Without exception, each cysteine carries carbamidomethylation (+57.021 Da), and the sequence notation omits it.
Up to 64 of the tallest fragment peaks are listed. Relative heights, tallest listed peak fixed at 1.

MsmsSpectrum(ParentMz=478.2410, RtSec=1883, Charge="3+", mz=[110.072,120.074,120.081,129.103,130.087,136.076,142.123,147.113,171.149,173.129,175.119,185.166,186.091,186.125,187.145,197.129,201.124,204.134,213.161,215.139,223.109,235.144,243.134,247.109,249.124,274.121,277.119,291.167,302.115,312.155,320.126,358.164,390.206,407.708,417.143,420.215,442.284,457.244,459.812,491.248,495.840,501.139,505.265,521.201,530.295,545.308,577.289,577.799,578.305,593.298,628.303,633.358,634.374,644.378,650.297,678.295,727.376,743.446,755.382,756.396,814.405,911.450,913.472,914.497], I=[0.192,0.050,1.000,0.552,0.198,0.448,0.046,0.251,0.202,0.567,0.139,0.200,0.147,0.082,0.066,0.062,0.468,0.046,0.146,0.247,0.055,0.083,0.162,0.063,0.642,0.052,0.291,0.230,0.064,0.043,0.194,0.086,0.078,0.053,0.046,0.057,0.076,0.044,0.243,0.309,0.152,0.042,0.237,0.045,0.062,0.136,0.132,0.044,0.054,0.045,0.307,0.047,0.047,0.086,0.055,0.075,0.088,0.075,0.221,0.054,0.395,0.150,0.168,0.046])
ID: (+42.01)-LSNYVSVHAESGK (confidence 99%)
PTMs: acetylation on the N-terminus
Calculated monoisotopic mass: 1431.6994 Da
Share of listed intensity explained: 36%
Bond coverage: 10 of 12
Species: Homo sapiens
Order not fixed by the main ion series: L1-S2, N3-Y4
Peak labels: 110.072 [H immonium] | 129.103 [y1-H2O] | 130.087 [y1-NH3] | 136.076 [Y immonium] | 147.113 [y1] | 186.125 [y2-H2O] | 204.134 [y2] | 215.139 [a2] | 243.134 [b2] | 291.167 [y3] | 407.708 [y8²⁺] | 420.215 [y4] | 457.244 [y9²⁺] | 491.248 [y5] | 628.303 [y6] | 727.376 [y7] | 814.405 [y8] | 913.472 [y9]

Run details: The sample under study is from Homo sapiens. Fragmentation | HCD.